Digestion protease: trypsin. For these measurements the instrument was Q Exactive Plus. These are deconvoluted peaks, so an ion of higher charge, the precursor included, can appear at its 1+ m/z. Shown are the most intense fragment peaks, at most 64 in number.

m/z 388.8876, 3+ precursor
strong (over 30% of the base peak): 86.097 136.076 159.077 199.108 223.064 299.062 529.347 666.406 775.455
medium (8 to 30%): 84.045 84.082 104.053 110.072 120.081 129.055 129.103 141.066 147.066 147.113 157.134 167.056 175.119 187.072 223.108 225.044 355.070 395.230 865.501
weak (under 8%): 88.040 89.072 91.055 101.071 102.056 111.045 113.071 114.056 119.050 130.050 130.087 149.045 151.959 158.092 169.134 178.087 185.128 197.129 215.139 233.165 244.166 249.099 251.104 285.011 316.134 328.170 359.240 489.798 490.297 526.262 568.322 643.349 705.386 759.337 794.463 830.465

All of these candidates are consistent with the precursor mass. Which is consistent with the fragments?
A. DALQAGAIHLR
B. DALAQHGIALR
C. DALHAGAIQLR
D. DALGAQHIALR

Best fit: B
Matched b and y ions stand at 5 for A, 8 for B, 5 for C and 5 for D.

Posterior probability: 0.99
Assignments: 84.05 Q-NH3 immonium, 86.10 L/I immonium, 88.04 a1, 101.07 Q immonium, 110.07 H immonium, 158.09 y1-NH3, 159.08 a2, 175.12 y1, 187.07 b2, 359.24 y3, 489.80 y9^2, 529.35 y5, 666.41 y6, 794.46 y7, 865.50 y8